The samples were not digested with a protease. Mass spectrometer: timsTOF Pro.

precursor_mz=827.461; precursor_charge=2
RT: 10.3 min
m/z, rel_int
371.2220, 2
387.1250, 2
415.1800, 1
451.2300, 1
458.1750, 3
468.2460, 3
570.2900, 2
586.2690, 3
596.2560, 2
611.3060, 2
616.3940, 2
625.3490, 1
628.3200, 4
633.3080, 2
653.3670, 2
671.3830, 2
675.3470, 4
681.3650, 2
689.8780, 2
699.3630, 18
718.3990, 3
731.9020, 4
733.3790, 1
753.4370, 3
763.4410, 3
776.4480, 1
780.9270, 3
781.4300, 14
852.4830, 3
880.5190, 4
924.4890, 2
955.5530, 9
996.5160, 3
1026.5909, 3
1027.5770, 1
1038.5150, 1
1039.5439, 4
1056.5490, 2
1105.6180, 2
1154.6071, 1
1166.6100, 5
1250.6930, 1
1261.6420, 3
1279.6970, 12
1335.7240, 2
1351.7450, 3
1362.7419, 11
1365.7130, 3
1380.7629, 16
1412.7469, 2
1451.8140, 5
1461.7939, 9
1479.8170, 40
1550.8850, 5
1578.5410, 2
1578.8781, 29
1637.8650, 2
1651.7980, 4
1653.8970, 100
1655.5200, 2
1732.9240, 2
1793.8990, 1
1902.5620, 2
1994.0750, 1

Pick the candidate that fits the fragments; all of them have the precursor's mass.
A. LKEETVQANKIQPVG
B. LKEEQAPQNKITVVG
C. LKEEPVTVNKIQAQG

Answer: B
Match counts for b and y ions: 4 for A, 14 for B and 3 for C.

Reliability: 99%
Peak assignments: {"y6": 616.3940, "y9": 955.5530, "y10": 1026.5909, "y13": 1412.7469, "b3": 371.2220, "b5": 628.3200, "b6": 699.3630, "b8": 924.4890, "b9": 1038.5150, "b10": 1166.6100, "b11": 1279.6970, "b12": 1380.7629, "b13": 1479.8170, "b14": 1578.8781, "b5-NH3": 611.3060, "b6-H2O": 681.3650, "b12-H2O": 1362.7419, "b13-H2O": 1461.7939, "b13-NH3(2+)": 731.9020, "b14-H2O(2+)": 780.9270, "b14-NH3(2+)": 781.4300, "a13": 1451.8140, "a14": 1550.8850}